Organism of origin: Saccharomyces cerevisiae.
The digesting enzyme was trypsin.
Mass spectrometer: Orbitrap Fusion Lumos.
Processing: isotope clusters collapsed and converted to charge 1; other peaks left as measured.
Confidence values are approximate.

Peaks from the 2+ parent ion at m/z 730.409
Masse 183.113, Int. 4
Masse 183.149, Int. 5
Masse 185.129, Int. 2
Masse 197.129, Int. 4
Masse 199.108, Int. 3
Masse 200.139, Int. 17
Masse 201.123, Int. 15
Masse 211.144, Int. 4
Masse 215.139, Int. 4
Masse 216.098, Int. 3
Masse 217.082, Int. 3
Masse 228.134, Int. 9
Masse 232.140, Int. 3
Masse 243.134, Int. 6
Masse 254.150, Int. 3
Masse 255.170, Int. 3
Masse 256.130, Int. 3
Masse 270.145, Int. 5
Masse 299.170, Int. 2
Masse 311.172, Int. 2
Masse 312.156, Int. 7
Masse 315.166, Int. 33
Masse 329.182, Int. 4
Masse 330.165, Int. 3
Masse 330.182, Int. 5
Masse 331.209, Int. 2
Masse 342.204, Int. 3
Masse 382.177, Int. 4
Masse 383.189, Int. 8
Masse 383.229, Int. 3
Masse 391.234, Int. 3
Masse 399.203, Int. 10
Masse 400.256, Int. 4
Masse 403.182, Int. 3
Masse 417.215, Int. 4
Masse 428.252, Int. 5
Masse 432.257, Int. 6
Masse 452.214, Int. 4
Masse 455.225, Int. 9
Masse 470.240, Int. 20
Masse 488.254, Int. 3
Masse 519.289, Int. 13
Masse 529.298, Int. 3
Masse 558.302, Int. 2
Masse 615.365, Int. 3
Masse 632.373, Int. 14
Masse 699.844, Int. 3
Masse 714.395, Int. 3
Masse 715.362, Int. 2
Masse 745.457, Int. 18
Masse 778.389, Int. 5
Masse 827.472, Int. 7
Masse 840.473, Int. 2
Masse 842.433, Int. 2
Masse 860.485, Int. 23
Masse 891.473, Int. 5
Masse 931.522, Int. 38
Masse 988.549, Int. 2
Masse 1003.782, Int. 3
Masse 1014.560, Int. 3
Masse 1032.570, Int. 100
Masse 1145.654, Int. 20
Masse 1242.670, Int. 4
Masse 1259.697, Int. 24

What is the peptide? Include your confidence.
  SINITADLLSTVGR: confident

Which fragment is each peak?
1032.570 = y10; 931.522 = y9; 315.166 = b3; 1259.697 = y12; 860.485 = y8; 1145.654 = y11; 745.457 = y7; 200.139 = internal IN-CO; 201.123 = b2; 632.373 = y6; 519.289 = y5; 228.134 = internal IN; 432.257 = y4; 428.252 = b4; 329.182 = internal NIT; 215.139 = internal IT; 1242.670 = y12-NH3; 400.256 = a4; 197.129 = internal IT-H2O; 183.113 = b2-H2O; 1014.560 = y10-H2O; 232.140 = y2; 529.298 = b5; 342.204 = internal DLL; 715.362 = b7; 331.209 = y3; 311.172 = internal NIT-H2O

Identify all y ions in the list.
y2, y3, y4, y5, y6, y7, y8, y9, y10, y11 and y12.

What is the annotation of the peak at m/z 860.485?
The ion at m/z 860.485 is y8, corresponding to the last 8 residues (DLLSTVGR), charge 1+.

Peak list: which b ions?
b2, b3, b4, b5 and b7.

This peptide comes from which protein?
ARF guanine-nucleotide exchange factor 1 (GEA1, P47102), residues 1258 to 1271.